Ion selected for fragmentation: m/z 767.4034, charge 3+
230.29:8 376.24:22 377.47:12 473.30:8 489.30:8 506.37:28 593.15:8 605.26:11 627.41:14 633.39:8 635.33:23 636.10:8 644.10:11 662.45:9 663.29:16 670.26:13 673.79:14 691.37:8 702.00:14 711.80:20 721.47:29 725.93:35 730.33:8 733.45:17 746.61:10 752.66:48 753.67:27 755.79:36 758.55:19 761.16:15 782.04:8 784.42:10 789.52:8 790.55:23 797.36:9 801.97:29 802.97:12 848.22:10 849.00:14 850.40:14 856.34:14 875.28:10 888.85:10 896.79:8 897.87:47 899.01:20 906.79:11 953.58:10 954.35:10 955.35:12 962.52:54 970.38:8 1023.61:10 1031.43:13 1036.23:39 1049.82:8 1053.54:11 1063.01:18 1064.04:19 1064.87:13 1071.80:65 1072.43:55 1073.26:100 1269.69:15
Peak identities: y1 +K[+229.1629] 376.24 | y4 +MTL 721.47 | y5 +E 850.40 | y9 1269.69 | y9++ 635.33 | y11++ +LQ 755.79 | y12++ +G 784.42 | y14++ +VQ 897.87 | y15++ +E 962.52 | b2 +[+229.1629]-FE 506.37 | b3 +V 605.26 | b4 +Q 733.45 | b11++ 725.93 | b14++ +EMT 906.79 | y2 or b2-NH3 489.30 | b5 or b12++ 790.55
Best hit: [+229.1629]-FEVQGLQPNGEEMTLK[+229.1629], carrying a sodium ion in place of a proton (+21.982 Da) at an undetermined site
Probability correct: 90%
Precursor neutral mass: 2299.188 Da

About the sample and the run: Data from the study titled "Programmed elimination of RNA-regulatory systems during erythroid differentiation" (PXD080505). Species listed for the study: Homo sapiens and Mus musculus. Proteolysis: trypsin. The peptide ions were fragmented by CID. Low-resolution MS/MS; allow 0.5 m/z on fragment masses.